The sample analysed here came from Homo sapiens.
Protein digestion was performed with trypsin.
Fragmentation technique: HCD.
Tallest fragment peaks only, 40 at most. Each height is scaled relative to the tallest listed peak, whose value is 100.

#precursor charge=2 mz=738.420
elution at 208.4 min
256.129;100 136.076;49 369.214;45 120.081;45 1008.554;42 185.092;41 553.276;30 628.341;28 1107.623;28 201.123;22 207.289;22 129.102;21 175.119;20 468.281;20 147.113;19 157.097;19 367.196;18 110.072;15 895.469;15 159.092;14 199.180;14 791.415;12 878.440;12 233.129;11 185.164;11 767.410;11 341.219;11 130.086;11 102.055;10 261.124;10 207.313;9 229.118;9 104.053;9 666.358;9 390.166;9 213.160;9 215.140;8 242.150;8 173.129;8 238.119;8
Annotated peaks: 129.102 is y1-H2O, 130.086 is y1-NH3, 136.076 is Y immonium, 147.113 is y1, 157.097 is a2, 159.092 is W immonium, 185.092 is b2, 185.164 is int. LV-CO, 213.160 is int. LV, 215.140 is int. TI, 238.119 is b3-H2O, 242.150 is int. LQ, 256.129 is b3, 341.219 is a4, 367.196 is y3, 369.214 is b4, 468.281 is b5, 553.276 is y4, 666.358 is y5, 767.410 is y6, 878.440 is y7-NH3, 895.469 is y7, 1008.554 is y8, 1107.623 is y9
Sequence: [Acetyl]-AAALVLQTIWGYK
Probability correct: 99%
Runners-up: none
Matched intensity: 69%
Backbone bonds with an ion: 10 of 12
Taxon: Homo sapiens
Order taken from the database: A1-A2, G11-Y12